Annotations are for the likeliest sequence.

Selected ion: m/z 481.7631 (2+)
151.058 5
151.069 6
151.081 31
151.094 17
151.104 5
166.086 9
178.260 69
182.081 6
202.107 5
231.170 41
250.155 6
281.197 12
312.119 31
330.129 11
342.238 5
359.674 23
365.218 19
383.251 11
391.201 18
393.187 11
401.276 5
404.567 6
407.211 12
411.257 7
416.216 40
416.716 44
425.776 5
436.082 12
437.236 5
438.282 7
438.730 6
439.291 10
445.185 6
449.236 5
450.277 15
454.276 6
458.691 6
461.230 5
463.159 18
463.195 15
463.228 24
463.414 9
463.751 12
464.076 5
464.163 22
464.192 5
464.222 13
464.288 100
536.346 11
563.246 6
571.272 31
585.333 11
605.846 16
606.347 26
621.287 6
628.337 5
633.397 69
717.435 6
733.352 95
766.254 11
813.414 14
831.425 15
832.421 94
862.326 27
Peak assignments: 312.119: b3-18; 330.129: b3; 342.238: y3; 439.291: y4; 536.346: y5; 621.287: b6; 633.397: y6; 813.414: b8-18; 831.425: b8
Match: EEAPPPPLL
Probability: 90%
Close rivals: nothing close
PTMs: none
Calculated monoisotopic mass: 961.5120 Da
Error: -0.4 ppm
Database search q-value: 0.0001

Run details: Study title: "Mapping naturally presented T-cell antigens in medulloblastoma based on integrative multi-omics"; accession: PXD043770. This one is from Homo sapiens. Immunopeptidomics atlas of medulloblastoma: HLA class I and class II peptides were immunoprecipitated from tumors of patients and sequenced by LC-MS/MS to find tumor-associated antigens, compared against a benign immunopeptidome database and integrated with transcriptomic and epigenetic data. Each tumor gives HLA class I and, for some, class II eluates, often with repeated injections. Sample details: material: brain tumor tissue; clinical group: medulloblastoma; extract: HLA class I immunoprecipitation (W6/32). Protease: none. MS/MS on Orbitrap Fusion Lumos, fragmentation by CID.